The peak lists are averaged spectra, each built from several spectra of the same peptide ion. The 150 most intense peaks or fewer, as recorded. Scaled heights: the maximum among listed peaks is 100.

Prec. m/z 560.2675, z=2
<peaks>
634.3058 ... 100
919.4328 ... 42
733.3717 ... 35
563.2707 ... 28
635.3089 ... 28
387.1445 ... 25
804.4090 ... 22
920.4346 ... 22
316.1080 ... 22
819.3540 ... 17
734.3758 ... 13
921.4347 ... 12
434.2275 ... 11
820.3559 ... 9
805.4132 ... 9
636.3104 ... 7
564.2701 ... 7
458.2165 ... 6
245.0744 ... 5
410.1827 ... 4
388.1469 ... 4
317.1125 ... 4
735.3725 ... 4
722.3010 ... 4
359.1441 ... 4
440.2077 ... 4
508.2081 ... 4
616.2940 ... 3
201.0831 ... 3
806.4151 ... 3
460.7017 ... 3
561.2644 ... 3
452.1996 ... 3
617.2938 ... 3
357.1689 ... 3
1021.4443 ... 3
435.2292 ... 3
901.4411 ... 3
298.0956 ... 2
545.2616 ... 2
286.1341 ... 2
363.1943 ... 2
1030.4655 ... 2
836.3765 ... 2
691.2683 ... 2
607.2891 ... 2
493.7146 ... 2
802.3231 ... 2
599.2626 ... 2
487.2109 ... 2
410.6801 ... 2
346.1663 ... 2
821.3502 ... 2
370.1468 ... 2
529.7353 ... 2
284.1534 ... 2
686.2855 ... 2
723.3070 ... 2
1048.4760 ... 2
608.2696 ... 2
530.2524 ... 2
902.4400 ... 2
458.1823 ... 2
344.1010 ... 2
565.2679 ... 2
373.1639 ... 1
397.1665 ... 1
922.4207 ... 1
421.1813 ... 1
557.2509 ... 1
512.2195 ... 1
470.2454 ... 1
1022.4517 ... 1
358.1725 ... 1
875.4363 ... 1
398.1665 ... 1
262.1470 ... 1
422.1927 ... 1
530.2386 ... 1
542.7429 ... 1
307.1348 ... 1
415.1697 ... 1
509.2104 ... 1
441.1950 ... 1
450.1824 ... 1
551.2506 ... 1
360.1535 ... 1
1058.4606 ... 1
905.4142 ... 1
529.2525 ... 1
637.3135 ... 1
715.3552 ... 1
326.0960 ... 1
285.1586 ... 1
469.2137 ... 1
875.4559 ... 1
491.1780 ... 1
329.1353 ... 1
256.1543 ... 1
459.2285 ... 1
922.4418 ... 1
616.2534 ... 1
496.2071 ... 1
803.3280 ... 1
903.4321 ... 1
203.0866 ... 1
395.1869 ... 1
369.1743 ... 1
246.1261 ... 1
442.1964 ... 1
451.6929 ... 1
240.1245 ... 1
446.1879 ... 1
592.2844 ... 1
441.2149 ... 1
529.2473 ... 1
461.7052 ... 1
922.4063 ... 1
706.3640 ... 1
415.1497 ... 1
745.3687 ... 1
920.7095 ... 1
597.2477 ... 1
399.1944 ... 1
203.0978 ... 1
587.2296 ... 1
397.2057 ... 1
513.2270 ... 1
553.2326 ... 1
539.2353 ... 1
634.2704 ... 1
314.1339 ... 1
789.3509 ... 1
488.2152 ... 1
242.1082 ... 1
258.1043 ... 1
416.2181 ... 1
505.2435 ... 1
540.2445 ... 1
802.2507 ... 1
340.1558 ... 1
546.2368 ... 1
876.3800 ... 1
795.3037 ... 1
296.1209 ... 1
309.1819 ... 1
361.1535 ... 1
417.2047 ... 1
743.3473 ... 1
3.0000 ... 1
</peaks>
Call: AEDAVAEATSR (0.99)
Mods: none; Molecular formula: C44H74N14O20; Monoisotopic mass: 1118.5204 Da; Explained intensity: 73%; Order not fixed by the main ion series: S10-R11
Assignments: y6 at 634.3058 | y9 at 919.4328 | y7 at 733.3717 | y5 at 563.2707 | y6+i at 635.3089 | b4 at 387.1445 | y8 at 804.4090 | y9+i at 920.4346 | b3 at 316.1080 | y7+i at 734.3758 | y9+2i at 921.4347 | y4 at 434.2275 | y8+i at 805.4132 | y6+2i at 636.3104 | y5+i at 564.2701 | int. ED at 245.0744 | b4+i at 388.1469 | b3+i at 317.1125 | y7+2i at 735.3725 | y6-18 at 616.2940 | b2 at 201.0831 | y8+2i at 806.4151 | y6-18+i at 617.2938 | int. DAVA at 357.1689 | y4+i at 435.2292 | b3-18 at 298.0956 | y5-18 at 545.2616 | int. DAV at 286.1341 | y3 at 363.1943 | y10-18 at 1030.4655 | y3-17 at 346.1663 | b7 at 686.2855 | y10 at 1048.4760 | y5+2i at 565.2679 | int. AEAT at 373.1639 | b6 at 557.2509 | int. DAVA+i at 358.1725 | y2 at 262.1470 | int. EDAV at 415.1697 | p-18^2 at 551.2506 | a6 at 529.2525 | y6+3i at 637.3135 | y7-18 at 715.3552 | y9+3i at 922.4418 | b6-18 at 539.2353 | y4-18 at 416.2181 | y5-17 at 546.2368 | y4-17 at 417.2047

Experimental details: The sample material stems from Zea mays. Fragmented using CID.